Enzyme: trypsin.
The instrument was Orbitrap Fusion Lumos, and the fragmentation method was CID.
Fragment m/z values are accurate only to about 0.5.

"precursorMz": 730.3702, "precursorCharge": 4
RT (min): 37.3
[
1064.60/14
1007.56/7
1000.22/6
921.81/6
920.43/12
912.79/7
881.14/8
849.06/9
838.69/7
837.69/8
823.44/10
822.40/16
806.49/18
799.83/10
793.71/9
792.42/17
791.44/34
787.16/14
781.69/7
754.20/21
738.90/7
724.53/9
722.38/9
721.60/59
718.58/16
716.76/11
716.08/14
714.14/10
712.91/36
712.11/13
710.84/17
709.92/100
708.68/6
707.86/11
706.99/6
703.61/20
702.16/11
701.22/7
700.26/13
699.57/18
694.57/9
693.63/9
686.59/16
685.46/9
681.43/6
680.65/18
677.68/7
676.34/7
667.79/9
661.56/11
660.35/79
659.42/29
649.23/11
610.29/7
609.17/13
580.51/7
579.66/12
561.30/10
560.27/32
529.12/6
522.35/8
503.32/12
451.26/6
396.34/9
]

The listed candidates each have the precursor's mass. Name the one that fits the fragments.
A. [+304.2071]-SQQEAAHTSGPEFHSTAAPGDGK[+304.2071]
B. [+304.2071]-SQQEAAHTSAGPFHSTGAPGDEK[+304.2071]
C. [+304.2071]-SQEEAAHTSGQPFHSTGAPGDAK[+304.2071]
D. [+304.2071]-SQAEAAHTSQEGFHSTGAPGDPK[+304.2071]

It's C: [+304.2071]-SQEEAAHTSGQPFHSTGAPGDAK[+304.2071].

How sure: 99%
Peaks accounted for: 396.34 (y5²⁺); 451.26 (y1); 503.32 (b2-NH3); 522.35 (y2); 649.23 (b3); 676.34 (y4-H2O); 694.57 (y4); 706.99 (b11-H2O²⁺); 716.08 (b11²⁺); 791.44 (y5); 792.42 (y5 13C); 881.14 (y15²⁺); 920.43 (b6); 1000.22 (y17²⁺); 1064.60 (b18²⁺)